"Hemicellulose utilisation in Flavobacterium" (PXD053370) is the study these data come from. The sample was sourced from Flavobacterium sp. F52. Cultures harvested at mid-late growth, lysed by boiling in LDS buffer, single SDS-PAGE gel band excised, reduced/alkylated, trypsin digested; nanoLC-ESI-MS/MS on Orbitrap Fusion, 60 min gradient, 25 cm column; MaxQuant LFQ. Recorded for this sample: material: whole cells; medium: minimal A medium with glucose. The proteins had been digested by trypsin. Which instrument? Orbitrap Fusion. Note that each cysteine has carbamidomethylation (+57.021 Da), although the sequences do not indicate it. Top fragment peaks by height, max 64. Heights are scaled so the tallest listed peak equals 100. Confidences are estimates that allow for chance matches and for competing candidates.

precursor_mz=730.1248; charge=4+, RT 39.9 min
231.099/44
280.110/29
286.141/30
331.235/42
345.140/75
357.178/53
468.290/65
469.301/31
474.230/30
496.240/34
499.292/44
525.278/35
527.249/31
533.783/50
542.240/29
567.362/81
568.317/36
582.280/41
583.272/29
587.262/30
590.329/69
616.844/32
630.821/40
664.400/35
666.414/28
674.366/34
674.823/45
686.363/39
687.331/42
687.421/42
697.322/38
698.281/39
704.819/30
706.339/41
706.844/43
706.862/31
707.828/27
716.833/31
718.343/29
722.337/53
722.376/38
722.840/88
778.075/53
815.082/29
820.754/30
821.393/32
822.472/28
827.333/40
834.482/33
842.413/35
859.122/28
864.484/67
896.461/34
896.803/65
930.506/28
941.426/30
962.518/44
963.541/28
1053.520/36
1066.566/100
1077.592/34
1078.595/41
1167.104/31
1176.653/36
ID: TENIEILMNHDTVEVLGDNNVVHAIK [fairly confident]
Mods: none; Elemental formula: C125H205N35O43S; Precursor error: +1.7 ppm; Neutral mass: 2916.470 Da; Stretches of unproven order: T1-E2, I6-T12, V13-V15, G17-V21, A24-K26
Marked peaks:
231.099/44 "b2"
280.110/29 "unassigned"
286.141/30 "internal LGD"
331.235/42 "y3"
345.140/75 "b3"
357.178/53 "internal ENI"
468.290/65 "y4"
469.301/31 "internal IEIL"
474.230/30 "unassigned"
496.240/34 "unassigned"
499.292/44 "unassigned"
525.278/35 "y10-NH3++"
527.249/31 "unassigned"
533.783/50 "y10++"
542.240/29 "unassigned"
567.362/81 "y5"
568.317/36 "unassigned"
582.280/41 "unassigned"
583.272/29 "unassigned"
587.262/30 "b5"
590.329/69 "y11++"
616.844/32 "unassigned"
630.821/40 "unassigned"
664.400/35 "unassigned"
666.414/28 "unassigned"
674.366/34 "unassigned"
674.823/45 "unassigned"
686.363/39 "unassigned"
687.331/42 "unassigned"
687.421/42 "unassigned"
697.322/38 "b12-H2O++"
698.281/39 "unassigned"
704.819/30 "unassigned"
706.339/41 "b12++"
706.844/43 "b12++ 13C"
706.862/31 "unassigned"
707.828/27 "unassigned"
716.833/31 "unassigned"
718.343/29 "unassigned"
722.337/53 "unassigned"
722.376/38 "unassigned"
722.840/88 "unassigned"
778.075/53 "unassigned"
815.082/29 "unassigned"
820.754/30 "y22+++"
821.393/32 "unassigned"
822.472/28 "unassigned"
827.333/40 "unassigned"
834.482/33 "unassigned"
842.413/35 "unassigned"
859.122/28 "unassigned"
864.484/67 "unassigned"
896.461/34 "y24+++"
896.803/65 "y24+++ 13C"
930.506/28 "unassigned"
941.426/30 "unassigned"
962.518/44 "unassigned"
963.541/28 "unassigned"
1053.520/36 "unassigned"
1066.566/100 "y10"
1077.592/34 "unassigned"
1078.595/41 "unassigned"
1167.104/31 "unassigned"
1176.653/36 "unassigned"